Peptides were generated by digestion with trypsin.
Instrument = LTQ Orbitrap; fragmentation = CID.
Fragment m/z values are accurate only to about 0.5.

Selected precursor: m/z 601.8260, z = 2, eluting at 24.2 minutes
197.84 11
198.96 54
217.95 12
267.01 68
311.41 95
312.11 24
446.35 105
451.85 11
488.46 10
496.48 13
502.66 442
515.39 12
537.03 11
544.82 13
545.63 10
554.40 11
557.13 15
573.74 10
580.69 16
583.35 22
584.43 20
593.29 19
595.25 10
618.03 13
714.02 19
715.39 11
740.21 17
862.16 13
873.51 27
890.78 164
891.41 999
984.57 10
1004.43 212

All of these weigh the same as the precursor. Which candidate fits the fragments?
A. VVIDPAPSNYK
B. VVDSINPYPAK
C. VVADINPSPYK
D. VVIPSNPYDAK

Choose D, VVIPSNPYDAK. Matched b and y ions: 7 for A, 4 for B, 3 for C and 9 for D.

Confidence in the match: secure
Peak annotations: 891.41 -> y(8)+, 502.66 -> y(9)++, 1004.43 -> y(9)+, 446.35 -> y(8)++, 198.96 -> b(2)+, 873.51 -> y(8)-H2O+, 312.11 -> b(3)+